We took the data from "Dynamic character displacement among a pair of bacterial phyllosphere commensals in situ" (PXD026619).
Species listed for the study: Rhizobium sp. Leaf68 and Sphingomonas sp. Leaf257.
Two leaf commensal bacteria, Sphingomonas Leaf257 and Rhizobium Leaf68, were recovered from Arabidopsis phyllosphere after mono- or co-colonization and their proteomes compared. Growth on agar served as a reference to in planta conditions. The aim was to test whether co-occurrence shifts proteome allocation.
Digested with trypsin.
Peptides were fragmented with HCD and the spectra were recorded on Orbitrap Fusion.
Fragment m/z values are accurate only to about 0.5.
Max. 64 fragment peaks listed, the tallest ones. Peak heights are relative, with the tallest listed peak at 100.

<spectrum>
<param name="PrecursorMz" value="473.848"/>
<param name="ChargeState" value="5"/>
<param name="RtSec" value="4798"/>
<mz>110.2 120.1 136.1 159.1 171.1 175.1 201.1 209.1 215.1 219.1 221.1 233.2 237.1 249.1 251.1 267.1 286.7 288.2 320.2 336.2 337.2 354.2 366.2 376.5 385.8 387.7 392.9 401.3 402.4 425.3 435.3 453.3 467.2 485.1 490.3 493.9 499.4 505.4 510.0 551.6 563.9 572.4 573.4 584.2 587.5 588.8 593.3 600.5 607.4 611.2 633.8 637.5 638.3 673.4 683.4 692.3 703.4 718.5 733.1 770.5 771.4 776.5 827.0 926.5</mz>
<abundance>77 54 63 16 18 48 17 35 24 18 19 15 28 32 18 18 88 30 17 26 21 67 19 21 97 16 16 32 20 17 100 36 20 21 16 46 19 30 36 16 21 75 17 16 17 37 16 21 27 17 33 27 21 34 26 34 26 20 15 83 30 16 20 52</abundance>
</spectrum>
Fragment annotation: y1 +R (175.1), y2 +I (288.2), y3 +F (435.3), y4 +H (572.4), y4^2 (286.7), y5 +T (673.4), y6 +P (770.5), y6^2 (385.8), y8 +GV (926.5), y10^2 +HI (588.8), y13^2 +M[Oxidation]LD (776.5), y14^2 +T (827.0), y16^3 +VF (633.8), b2 +IS (201.1), b4 +EH (467.2), immonium H (110.2), immonium F (120.1), y4 isotope (573.4), y6 isotope (771.4)
Candidate sequences: {"ISEHVFTM[Oxidation]LDHIGVPTHFIR": "confident, 99%"}
Modified residues: oxidation on M8
Elemental formula: C108H165N29O29S
Theoretical neutral mass: 2364.2049 Da
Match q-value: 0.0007
Protein: Phosphoribosylaminoimidazole-succinocarboxamide synthase (purC, A0A147I058)
Precursor neutral mass: 2364.204 Da
Stretches of unproven order: I1-S2, E3-H4, V5-F6, M8-D10, H11-I12, G13-V14